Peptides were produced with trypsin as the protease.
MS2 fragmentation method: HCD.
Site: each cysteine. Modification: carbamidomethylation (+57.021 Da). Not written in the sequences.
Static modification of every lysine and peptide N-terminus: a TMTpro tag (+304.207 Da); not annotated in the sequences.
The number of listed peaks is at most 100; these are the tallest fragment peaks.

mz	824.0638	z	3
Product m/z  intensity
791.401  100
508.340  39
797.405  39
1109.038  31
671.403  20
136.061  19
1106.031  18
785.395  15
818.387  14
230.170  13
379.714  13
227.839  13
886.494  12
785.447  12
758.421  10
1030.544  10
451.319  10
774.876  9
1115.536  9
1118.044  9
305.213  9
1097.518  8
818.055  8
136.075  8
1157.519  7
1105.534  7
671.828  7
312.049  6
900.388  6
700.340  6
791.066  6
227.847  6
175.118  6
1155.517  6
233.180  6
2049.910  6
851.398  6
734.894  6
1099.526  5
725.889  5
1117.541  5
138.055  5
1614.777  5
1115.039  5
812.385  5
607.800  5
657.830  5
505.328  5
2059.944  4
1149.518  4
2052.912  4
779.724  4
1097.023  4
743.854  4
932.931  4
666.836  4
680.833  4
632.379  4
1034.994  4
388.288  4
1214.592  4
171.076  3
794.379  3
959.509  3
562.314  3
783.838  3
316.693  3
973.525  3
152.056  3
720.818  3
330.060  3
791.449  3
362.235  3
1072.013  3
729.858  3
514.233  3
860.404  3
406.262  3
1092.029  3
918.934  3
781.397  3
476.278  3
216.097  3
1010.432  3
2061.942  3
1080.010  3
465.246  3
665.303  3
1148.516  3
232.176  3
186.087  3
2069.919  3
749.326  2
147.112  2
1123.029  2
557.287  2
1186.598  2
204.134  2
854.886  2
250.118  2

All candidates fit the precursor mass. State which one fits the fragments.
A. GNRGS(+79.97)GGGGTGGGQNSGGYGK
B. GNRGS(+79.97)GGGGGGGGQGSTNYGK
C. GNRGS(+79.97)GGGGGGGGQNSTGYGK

B (GNRGS(+79.97)GGGGGGGGQGSTNYGK).

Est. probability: 99%
Annotation: 136.08 (imm Y), 186.09 (GQ internal), 216.10 (TN internal), 305.21 (tag ion), 316.69 (b3++), 362.24 (b1+), 379.71 (b5-H3PO4++), 451.32 (y1+), 465.25 (b8-H3PO4++), 476.28 (b2+), 508.34 (y2+), 514.23 (b8++), 607.80 (b13-H3PO4++), 632.38 (b3+), 671.40 (y3+), 671.83 (b14-H3PO4++), 700.34 (b15-H3PO4++), 720.82 (b14++), 743.85 (b16-H3PO4++), 749.33 (b15++), 758.42 (b5-H3PO4+), 783.84 (b16-H2O++), 785.45 (y4+), 791.40 (precursor-H3PO4+++), 794.38 (b17-H3PO4++), 818.06 (precursor-H2O+++), 818.39 (precursor-NH3+++), 851.40 (b18-H3PO4++), 886.49 (y5+), 900.39 (b18++), 932.93 (b19-H3PO4++), 973.53 (y6+), 1010.43 (b20++), 1030.54 (y7+), 1214.59 (b13-H3PO4+), 1614.78 (y16+)